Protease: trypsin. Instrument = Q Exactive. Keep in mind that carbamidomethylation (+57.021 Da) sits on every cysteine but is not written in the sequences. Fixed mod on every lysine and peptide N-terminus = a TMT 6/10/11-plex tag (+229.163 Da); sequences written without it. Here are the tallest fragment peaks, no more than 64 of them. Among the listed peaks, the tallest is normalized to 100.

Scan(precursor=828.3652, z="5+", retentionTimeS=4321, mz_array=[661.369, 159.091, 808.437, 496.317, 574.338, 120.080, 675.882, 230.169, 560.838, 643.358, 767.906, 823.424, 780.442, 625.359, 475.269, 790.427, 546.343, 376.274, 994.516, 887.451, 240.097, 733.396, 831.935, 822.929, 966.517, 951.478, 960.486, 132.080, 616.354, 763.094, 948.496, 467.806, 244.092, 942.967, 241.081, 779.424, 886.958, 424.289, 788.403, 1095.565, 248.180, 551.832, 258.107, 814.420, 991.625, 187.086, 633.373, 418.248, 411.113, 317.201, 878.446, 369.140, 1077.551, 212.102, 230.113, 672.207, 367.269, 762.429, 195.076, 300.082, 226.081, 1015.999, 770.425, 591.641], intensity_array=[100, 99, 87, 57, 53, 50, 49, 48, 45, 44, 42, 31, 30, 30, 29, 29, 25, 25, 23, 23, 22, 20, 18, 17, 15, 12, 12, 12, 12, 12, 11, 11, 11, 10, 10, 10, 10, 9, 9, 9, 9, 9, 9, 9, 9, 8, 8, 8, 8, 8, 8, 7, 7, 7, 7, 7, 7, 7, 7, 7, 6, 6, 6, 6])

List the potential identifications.
  STGVSFWTQDS(ph)DENEQEQQS(ph)DTEEGSNKK, probability 90%
  STGVSFWT(ph)QDSDENEQEQQS(ph)DTEEGSNKK, probability 5%

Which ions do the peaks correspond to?
mz,ion
120.080,F immonium
159.091,W immonium
212.102,internal-TQ-H2O
230.113,internal-TQ
230.169,cleaved tag
240.097,internal-EQ-H2O
244.092,internal-QD
258.107,internal-EQ
317.201,b1
367.269,y2++
376.274,y1
418.248,b2
424.289,y3++
467.806,y4++
475.269,b3
496.317,y5++
546.343,a4
551.832,y6-H2O++
560.838,y6++
574.338,b4
616.354,y7-H2O++
625.359,y7++
633.373,a5
643.358,b5-H2O
661.369,b5
675.882,y8++
733.396,y9++
767.906,y10-H3PO4++
780.442,a6
790.427,b6-H2O
808.437,b6
831.935,y11-H3PO4++
960.486,y13-H3PO4++
966.517,a7
991.625,y5
994.516,b7
1077.551,b8-H2O
1095.565,b8

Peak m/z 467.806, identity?
It is y4++ at m/z 467.806: the last 4 residues (SNKK), charge 2+.

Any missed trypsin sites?
The chain stayed uncut after K28, which makes 1.

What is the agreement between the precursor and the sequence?
Theory gives m/z 828.3669; the error is then -2.1 ppm.

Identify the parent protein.
Protein phosphatase 1 regulatory subunit 12A (PPP1R12A, O14974), residues 852 to 880.